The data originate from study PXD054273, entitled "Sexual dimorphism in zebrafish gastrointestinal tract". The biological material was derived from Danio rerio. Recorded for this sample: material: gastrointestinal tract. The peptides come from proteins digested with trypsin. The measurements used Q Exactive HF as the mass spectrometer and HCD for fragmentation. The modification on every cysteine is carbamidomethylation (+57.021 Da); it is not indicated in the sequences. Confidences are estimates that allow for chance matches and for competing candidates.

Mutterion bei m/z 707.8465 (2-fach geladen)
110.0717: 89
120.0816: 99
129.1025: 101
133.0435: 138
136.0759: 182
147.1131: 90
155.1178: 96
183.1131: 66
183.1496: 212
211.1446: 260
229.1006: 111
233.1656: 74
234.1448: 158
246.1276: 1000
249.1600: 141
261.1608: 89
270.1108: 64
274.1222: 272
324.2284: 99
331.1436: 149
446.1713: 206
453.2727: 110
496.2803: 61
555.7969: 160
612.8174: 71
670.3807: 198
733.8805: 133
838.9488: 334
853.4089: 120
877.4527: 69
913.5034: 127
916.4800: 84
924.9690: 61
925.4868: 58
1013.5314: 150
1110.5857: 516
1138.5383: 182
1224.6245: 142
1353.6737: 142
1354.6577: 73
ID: YLGDISFDESIR
Posterior probability: 60%
Observed mass: 1413.678 Da
Peak identities: 120.0816 (imm(F)); 136.0759 (imm(Y)); 249.1600 (a2); 853.4089 (y7); 1138.5383 (y10)